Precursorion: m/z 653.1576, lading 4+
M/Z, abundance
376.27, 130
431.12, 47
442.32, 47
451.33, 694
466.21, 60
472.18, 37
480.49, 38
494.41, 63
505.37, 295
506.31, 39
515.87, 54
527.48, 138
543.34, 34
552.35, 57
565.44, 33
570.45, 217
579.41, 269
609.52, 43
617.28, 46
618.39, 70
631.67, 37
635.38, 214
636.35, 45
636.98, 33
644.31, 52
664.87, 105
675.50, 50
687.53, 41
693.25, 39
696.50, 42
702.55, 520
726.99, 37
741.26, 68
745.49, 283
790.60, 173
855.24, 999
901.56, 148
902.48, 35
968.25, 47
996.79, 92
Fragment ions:
376.27: y_1
505.37: y_2
618.39: y_3
675.50: y_4
901.56: y_6
451.33: y_6^2+
515.87: y_7^2+
565.44: y_8^2+
726.99: y_11^2+
687.53: b_4
579.41: b_6^2+
741.26: b_9^2+
790.60: b_10^2+
527.48: b_10^3+
855.24: b_11^2+
968.25: b_13^2+
996.79: b_14^2+
664.87: b_14^3+
702.55: b_15^3+
570.45: b_11^3+ or b_6-H2O^2+
745.49: b_16^3+ or y_16-H2O^3+
506.31: y_2 13C
902.48: y_6 13C
Best match: K(+229.16)DTIIK(+229.16)PLLVEPEGLEK(+229.16), 60% / (+229.16)-KDTIIK(+229.16)PLLVEPEGLEK(+229.16), 35%
Measured neutral mass: 2608.601 Da

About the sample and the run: The sample material stems from Mus musculus. Protein digestion was performed with trypsin. Acquired with CID fragmentation. Low-resolution MS/MS; allow 0.5 m/z on fragment masses.